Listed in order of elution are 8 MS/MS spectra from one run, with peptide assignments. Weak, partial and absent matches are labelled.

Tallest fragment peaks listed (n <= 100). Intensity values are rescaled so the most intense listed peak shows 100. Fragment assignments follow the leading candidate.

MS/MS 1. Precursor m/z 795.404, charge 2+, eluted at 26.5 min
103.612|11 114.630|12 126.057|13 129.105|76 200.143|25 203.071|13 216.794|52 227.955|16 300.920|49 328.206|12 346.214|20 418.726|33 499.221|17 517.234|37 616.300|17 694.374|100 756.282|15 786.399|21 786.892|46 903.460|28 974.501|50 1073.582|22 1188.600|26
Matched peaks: 694.374 = y13(2+); 129.105 = y1-H2O; 974.501 = y9; 786.892 = precursor-NH3(2+); 517.234 = b5; 903.460 = y8; 1188.600 = y11; 200.143 = y2-H2O; 1073.582 = y10; 786.399 = precursor-H2O(2+); 346.214 = y3; 616.300 = b6; 499.221 = b5-H2O; 203.071 = b2
Sequences that fit:
1) SDAKDVANEAKDQAK (fairly high)
Elemental formula: C64H108N20O27
Matched intensity: 70%
Residues whose order the peaks leave open: S1-D2, A3-K4, N8-D12, Q13-K15

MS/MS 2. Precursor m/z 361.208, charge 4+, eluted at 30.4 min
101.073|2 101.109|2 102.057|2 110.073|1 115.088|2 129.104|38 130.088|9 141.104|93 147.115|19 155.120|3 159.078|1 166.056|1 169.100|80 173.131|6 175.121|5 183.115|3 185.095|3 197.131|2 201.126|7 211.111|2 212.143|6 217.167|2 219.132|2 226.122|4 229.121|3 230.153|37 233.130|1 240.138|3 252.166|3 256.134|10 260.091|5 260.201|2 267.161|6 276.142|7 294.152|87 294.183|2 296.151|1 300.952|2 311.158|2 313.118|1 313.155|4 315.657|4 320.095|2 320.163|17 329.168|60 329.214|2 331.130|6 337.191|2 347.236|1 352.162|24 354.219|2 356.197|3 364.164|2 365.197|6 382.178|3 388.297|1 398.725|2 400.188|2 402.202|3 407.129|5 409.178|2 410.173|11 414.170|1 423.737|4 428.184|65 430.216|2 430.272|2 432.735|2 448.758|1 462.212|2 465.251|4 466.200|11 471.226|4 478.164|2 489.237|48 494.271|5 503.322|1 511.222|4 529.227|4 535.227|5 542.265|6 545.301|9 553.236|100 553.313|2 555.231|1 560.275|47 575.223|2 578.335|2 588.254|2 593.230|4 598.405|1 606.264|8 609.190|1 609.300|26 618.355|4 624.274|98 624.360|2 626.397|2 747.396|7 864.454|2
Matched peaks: 169.100 = b3-H2O(2+); 129.104 = y1-H2O; 230.153 = a2; 147.115 = y1; 130.088 = y1-NH3; 747.396 = y6; 365.197 = y6-H2O(2+); 618.355 = y5; 423.737 = y7(2+); 465.251 = b4-H2O; 240.138 = b2-H2O; 252.166 = y4(2+); 101.109 = immonium K; 260.201 = y2; 337.191 = b3-H2O; 102.057 = a1; 101.073 = immonium Q; 578.335 = b5-H2O; 233.130 = b4-H2O(2+); 388.297 = y3; 503.322 = y4
Sequences that fit:
1) EKPQIVEDDKLK (high)
Elemental formula: C63H108N16O22
Matched intensity: 20%
Residues whose order the peaks leave open: E1-I5

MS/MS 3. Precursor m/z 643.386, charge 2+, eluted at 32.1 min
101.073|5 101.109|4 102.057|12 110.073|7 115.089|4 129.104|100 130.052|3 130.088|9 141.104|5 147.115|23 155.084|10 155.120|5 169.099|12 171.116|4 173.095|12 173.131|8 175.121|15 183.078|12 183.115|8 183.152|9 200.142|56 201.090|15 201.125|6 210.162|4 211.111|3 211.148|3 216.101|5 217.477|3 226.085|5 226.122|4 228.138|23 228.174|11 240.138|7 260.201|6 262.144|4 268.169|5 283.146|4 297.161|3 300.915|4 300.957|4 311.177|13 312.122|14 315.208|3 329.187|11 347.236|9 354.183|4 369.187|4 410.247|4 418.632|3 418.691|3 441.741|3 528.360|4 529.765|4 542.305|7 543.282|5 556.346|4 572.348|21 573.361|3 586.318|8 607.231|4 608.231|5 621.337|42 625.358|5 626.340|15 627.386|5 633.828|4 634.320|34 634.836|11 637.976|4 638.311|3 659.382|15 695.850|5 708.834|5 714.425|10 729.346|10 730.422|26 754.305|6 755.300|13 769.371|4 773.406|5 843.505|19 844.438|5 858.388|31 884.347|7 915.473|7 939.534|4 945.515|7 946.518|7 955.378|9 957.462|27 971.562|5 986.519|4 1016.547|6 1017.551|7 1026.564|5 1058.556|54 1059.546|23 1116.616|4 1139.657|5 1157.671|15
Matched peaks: 129.104 = y1-H2O; 730.422 = y7; 147.115 = y1; 572.348 = y5; 843.505 = y8; 1157.671 = y11; 659.382 = y6; 228.174 = b2; 714.425 = b7; 130.088 = y1-NH3; 347.236 = y3; 260.201 = y2; 971.562 = y9; 627.386 = b6; 101.073 = immonium Q; 1026.564 = b10; 1139.657 = b11; 101.109 = a1; 210.162 = b2-H2O; 528.360 = a5; 556.346 = b5; 939.534 = b9; 315.208 = b3; 211.148 = b2-NH3
Sequences that fit:
1) KVSQLASPQSLK (high)
Elemental formula: C56H100N16O18
Matched intensity: 30%
Residues whose order the peaks leave open: P8-Q9

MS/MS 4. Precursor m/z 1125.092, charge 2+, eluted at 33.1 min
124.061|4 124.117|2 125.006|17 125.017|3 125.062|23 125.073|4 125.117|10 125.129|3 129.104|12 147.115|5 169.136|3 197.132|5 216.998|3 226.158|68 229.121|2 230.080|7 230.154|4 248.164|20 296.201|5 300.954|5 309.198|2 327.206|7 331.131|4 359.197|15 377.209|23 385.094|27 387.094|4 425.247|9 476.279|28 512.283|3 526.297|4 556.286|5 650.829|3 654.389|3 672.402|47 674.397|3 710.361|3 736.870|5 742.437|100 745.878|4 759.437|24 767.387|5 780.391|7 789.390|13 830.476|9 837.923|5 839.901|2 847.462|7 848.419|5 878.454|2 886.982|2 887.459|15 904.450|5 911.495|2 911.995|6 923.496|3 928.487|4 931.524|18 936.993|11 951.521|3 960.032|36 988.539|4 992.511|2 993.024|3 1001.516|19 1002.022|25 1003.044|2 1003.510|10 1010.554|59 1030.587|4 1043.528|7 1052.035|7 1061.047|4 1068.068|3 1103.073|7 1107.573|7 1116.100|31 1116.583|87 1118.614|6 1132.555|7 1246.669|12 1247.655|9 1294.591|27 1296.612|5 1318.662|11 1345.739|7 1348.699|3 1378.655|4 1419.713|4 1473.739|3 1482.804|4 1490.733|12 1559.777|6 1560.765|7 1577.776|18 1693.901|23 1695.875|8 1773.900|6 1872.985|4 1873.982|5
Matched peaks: 1116.583 = precursor-NH3(2+); 226.158 = PK internal; 1010.554 = y19(2+); 672.402 = y6; 960.032 = y18(2+); 1116.100 = precursor-H2O(2+); 476.279 = y4; 1002.022 = b19(2+) M+1; 759.437 = y7; 1693.901 = y16; 377.209 = y3; 248.164 = y2; 1001.516 = b19(2+); 1577.776 = b15; 931.524 = y9; 887.459 = b17(2+); 359.197 = y3-H2O; 789.390 = b15(2+); 1490.733 = b14; 129.104 = y1-H2O; 1246.669 = y12; 1318.662 = b12; 936.993 = b18(2+); 1003.510 = b9; 425.247 = PVVE internal; 830.476 = y8; 1560.765 = b15-NH3; 1132.555 = b10; 230.080 = b2; 1052.035 = b20(2+); 1345.739 = y13; 327.206 = TPK internal; 847.462 = y16(2+); 1043.528 = b20-NH3(2+); 780.391 = b15-H2O(2+); 1559.777 = b15-H2O; 1773.900 = b17; 1873.982 = b18 M+1; 767.387 = b7; 837.923 = b16(2+); 736.870 = b14-H2O(2+); 556.286 = b5; 147.115 = y1; 197.132 = PV internal; 296.201 = PVV internal; 904.450 = b8; 230.154 = y2-H2O; 745.878 = b14(2+); 526.297 = PVVET internal; 331.131 = b3; 1030.587 = y10; 1419.713 = b13; 1482.804 = y14; 1872.985 = b18; 928.487 = b18-NH3(2+); 650.829 = b12-H2O(2+); 951.521 = y18-NH3(2+); 710.361 = b13(2+); 1473.739 = b14-NH3; 654.389 = y6-H2O; 169.136 = PV-CO internal; 1068.068 = y20(2+); 309.198 = TPK-H2O internal; 229.121 = VE internal; 911.495 = y17(2+); 992.511 = b19-H2O(2+); 878.454 = b17-H2O(2+)
Sequences that fit:
1) NDTPKPNHVESVTASPVVETK (high)
Elemental formula: C96H157N27O35
Matched intensity: 72%
Residues whose order the peaks leave open: P6-N7

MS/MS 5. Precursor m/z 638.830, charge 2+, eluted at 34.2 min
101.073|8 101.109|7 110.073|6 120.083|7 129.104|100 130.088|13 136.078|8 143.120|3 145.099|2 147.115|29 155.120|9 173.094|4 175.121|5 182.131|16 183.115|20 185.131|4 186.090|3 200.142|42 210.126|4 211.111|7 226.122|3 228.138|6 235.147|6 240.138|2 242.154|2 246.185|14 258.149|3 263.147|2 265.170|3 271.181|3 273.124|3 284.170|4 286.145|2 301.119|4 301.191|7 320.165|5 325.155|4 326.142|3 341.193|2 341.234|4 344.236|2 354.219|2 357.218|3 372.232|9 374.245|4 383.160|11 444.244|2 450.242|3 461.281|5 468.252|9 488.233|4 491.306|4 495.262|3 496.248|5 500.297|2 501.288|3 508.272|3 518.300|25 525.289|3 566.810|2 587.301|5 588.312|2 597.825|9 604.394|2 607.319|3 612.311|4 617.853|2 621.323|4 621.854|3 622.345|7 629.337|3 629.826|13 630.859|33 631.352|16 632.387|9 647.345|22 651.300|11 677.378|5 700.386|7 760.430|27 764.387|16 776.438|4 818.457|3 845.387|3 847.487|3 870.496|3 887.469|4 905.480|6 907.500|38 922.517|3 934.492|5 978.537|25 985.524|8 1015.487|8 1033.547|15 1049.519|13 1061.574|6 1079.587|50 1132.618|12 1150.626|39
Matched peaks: 129.104 = y1-H2O; 200.142 = a2; 147.115 = y1; 764.387 = y6; 629.826 = precursor-H2O(2+); 1049.519 = y9; 130.088 = y1-NH3; 651.300 = y5; 383.160 = b4-NH3; 136.078 = immonium Y; 985.524 = y9-CH4SO; 101.073 = a1; 211.111 = b2-NH3; 101.109 = immonium K; 700.386 = y6-CH4SO; 110.073 = immonium H; 228.138 = b2; 587.301 = y5-CH4SO; 934.492 = y8; 496.248 = b5-NH3; 325.155 = b3-H2O; 488.233 = y4; 284.170 = y2; 210.126 = b2-H2O; 326.142 = b3-NH3; 870.496 = y8-CH4SO; 495.262 = b5-H2O; 286.145 = DGI internal; 341.193 = y3
Sequences that fit:
1) QVDGIIYM[Oxidation]GHK (high)
Elemental formula: C56H89N15O17S
Matched intensity: 37%
Residues whose order the peaks leave open: Q1-V2, G4-I5

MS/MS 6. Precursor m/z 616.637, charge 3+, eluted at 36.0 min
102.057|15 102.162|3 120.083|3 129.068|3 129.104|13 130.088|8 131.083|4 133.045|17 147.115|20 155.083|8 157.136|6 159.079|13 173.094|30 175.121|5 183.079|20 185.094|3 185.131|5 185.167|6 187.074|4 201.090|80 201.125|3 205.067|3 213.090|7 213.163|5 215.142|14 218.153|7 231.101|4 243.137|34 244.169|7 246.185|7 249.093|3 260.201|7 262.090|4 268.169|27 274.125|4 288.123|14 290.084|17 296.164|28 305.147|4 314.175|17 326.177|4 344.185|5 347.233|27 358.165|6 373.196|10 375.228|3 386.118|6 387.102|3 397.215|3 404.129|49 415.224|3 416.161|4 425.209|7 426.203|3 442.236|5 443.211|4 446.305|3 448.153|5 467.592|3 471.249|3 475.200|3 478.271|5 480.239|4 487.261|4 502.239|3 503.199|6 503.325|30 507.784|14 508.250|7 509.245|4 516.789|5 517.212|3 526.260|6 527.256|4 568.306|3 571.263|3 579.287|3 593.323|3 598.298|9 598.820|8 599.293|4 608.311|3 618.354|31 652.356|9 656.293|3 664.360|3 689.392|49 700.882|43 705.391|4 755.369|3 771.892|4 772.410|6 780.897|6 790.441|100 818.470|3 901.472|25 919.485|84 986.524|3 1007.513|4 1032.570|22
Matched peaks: 700.882 = y14(2+); 147.115 = y1; 133.045 = immonium C(cam); 102.057 = immonium E; 288.123 = b3; 129.104 = y1-H2O; 159.079 = b2; 652.356 = y13(2+); 130.088 = y1-NH3; 218.153 = y2; 780.897 = y15(2+); 448.153 = b4; 771.892 = y15-H2O(2+); 1007.513 = y10; 480.239 = y4; 131.083 = a2; 664.360 = y6; 593.323 = y5; 201.125 = y2-NH3; 568.306 = y11(2+)
Sequences that fit:
1) TGEC[Carbamidomethyl]PPAKGTNAALMMAK (fairly high)
Elemental formula: C76H130N22O25S3
Matched intensity: 17%
Residues whose order the peaks leave open: T1-G2, P6-A7, G9-A12
Likely interfering peptide: EAIETADGVTVK, charge 2, m/z 616.83; its peaks: 201.090 = b2; 246.185 = y2; 314.175 = b3; 347.233 = y3; 446.305 = y4; 503.325 = y5; 618.354 = y6; 689.392 = y7; 790.441 = y8; 919.485 = y9; 1032.570 = y10

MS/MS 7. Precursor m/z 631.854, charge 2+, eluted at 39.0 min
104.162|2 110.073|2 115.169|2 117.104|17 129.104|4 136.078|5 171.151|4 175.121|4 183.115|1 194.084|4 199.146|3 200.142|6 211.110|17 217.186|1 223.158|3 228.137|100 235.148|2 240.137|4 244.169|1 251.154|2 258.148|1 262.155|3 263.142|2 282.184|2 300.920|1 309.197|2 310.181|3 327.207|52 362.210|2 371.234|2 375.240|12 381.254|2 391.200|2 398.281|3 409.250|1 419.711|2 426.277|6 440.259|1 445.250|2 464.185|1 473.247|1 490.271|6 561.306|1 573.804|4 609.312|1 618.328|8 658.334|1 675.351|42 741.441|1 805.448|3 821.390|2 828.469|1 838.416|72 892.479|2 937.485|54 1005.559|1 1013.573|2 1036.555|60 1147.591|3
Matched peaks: 375.240 = b7-H2O(2+); 129.104 = y1-H2O; 240.137 = b2-H2O; 805.448 = y7; 892.479 = y8; 371.234 = b3; 741.441 = y7-CH4SO; 828.469 = y8-CH4SO; 1005.559 = y9; 258.148 = b2; 440.259 = b4-H2O; 609.312 = y5
Sequences that fit:
1) EKLSPVLAM[Oxidation]MK (low)
2) EKLSPVLAMM[Oxidation]K (very low)
The site of the modification is ambiguous.
Likely interfering peptide: VQVVYGGADISR, charge 2, m/z 632.34; its peaks: 175.121 = y1; 228.137 = b2; 262.155 = y2; 327.207 = b3; 426.277 = b4; 490.271 = y4; 561.306 = y5; 618.328 = y6; 675.351 = y7; 838.416 = y8; 937.485 = y9; 1036.555 = y10

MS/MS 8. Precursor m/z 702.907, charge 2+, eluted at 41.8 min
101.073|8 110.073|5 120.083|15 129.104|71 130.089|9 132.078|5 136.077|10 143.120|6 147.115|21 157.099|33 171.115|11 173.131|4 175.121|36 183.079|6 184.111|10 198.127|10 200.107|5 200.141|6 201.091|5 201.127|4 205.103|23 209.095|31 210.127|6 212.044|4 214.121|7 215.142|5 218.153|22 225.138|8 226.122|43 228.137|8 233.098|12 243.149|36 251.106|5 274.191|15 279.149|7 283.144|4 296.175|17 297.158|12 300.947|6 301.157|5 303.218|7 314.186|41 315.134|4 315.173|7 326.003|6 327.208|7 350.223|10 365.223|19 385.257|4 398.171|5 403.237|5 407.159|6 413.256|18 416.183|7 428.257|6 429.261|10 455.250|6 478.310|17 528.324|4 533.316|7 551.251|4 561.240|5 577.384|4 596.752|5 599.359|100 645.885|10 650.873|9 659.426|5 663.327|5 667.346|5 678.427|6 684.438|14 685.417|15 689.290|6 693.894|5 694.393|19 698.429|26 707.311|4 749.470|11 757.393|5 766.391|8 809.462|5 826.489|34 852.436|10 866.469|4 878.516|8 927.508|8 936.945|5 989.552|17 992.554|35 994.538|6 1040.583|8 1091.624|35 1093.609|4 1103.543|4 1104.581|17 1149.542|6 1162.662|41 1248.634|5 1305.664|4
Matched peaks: 129.104 = y1-H2O; 226.122 = b2-NH3; 1162.662 = y11; 314.186 = b3; 243.149 = b2; 992.554 = y9; 1091.624 = y10; 218.153 = y2; 147.115 = y1; 365.223 = y3; 694.393 = precursor-NH3(2+); 413.256 = b4; 296.175 = b3-H2O; 478.310 = y4; 120.083 = immonium F; 297.158 = b3-NH3; 749.470 = y7; 645.885 = y12(2+); 130.089 = y1-NH3; 878.516 = y8; 225.138 = b2-H2O; 927.508 = b9; 1040.583 = b10; 416.183 = NEAT internal; 678.427 = y6; 200.141 = y2-H2O; 455.250 = b9-H2O(2+); 693.894 = precursor-H2O(2+); 315.134 = NEA internal; 577.384 = y5; 201.127 = y2-NH3
Sequences that fit:
1) NKAVNEATVLFAK (high)
Elemental formula: C63H105N17O19
Matched intensity: 44%
Residues whose order the peaks leave open: none

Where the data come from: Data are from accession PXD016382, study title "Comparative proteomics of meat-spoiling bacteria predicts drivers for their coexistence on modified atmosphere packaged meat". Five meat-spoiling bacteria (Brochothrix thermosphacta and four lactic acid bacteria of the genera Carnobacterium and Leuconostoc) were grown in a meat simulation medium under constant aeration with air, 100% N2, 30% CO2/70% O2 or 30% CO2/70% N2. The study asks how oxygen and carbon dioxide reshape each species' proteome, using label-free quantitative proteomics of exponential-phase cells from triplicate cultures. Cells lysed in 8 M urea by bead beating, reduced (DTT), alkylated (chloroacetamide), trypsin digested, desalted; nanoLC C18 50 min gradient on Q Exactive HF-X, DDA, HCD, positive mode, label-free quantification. Experimental condition: material: bacterial cells; medium: meat simulation medium; time: exponential growth phase. Digestion was done with trypsin. Mass spectrometer: Q Exactive HF-X. Fragmentation method: HCD.